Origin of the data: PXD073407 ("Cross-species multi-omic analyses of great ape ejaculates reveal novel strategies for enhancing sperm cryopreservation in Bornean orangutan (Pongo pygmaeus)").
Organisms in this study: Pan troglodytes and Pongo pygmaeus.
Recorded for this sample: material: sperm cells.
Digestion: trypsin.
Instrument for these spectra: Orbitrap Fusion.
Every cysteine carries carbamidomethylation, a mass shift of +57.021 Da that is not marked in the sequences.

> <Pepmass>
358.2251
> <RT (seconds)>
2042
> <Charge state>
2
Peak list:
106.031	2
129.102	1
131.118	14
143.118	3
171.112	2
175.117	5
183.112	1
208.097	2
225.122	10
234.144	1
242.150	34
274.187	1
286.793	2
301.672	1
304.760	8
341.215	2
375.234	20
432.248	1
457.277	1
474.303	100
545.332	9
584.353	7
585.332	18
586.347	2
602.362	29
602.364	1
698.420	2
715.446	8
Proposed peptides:
1. LGAVSRL	0.85
2. LGLGSLR	0.15
Another sequence also explains some of the peaks.
Mods: none
Chemical formula: C31H58N10O9
Explained intensity: 81%
Backbone bonds with an ion: 5 of 6
Precursor neutral mass: 714.436 Da
Termini: one end was not made by the enzyme
Marked peaks under the best match: [(375.234, "y3"), (474.303, "y4"), (545.332, "y5"), (602.362, "y6"), (171.112, "b2"), (242.150, "b3"), (341.215, "b4"), (584.353, "b6"), (457.277, "y4-NH3"), (585.332, "y6-NH3"), (143.118, "a2"), (715.446, "prec")]